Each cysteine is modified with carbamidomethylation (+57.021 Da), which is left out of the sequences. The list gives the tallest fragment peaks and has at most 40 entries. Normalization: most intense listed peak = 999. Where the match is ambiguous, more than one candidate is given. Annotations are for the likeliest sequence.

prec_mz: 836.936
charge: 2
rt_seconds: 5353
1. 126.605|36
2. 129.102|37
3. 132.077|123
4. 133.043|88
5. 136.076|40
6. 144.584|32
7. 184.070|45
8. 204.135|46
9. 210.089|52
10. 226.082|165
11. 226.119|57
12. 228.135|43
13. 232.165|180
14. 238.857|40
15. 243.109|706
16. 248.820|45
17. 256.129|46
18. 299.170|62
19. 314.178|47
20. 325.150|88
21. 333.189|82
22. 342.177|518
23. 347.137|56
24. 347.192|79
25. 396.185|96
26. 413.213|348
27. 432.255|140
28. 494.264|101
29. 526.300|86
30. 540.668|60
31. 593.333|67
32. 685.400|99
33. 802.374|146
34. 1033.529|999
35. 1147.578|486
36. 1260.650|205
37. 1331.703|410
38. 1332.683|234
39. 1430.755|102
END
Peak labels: none
Hits: unassigned

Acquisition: This sample is of Homo sapiens origin. Experimental condition: material: cell line lysate, R-catcher-enriched proteins; treatment: R-catcher pull-down (N-terminal arginylation binder); extract: whole-protein tryptic digest, high-pH RPLC fractionated; fraction: high-pH fraction 02. Protease: trypsin. Instrument: Q Exactive, HCD.